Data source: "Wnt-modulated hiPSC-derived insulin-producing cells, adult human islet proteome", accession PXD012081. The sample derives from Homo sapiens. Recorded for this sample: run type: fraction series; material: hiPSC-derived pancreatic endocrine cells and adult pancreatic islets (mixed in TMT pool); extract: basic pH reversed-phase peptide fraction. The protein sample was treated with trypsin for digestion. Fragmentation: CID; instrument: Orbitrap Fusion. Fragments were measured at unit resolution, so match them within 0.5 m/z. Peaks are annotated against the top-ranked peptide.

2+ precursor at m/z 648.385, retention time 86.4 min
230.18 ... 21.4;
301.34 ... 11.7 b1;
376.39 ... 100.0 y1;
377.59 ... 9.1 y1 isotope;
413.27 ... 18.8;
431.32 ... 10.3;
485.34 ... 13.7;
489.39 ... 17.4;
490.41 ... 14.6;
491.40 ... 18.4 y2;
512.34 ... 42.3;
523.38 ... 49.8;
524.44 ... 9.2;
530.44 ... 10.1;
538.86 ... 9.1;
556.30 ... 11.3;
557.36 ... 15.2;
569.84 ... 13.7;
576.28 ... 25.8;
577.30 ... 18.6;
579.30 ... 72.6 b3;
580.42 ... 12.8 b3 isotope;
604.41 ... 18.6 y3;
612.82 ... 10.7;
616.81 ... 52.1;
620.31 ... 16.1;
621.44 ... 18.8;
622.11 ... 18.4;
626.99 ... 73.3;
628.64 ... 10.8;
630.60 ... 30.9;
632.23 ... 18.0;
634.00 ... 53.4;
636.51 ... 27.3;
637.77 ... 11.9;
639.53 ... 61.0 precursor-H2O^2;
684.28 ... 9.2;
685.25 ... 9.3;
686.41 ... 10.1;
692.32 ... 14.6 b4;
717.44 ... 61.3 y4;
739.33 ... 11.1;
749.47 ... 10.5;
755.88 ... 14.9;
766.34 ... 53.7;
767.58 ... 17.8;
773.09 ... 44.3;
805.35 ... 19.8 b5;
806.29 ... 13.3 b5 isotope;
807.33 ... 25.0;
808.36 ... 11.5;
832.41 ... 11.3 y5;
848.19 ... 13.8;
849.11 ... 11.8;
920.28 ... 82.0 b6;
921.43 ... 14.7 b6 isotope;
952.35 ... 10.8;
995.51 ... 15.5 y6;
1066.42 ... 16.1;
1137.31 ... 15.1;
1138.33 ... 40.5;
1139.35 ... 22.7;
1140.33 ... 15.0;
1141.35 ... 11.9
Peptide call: [TMT6plex]-AYDLLDK[TMT6plex]
Assignment confidence: near certain
Modifications: a TMT 6/10/11-plex tag on the N-terminus and a TMT 6/10/11-plex tag on K7
Intensity explained: 35%
Bonds covered: 6 of 6
Measured neutral mass: 1294.755 Da
Residues whose order the peaks leave open: none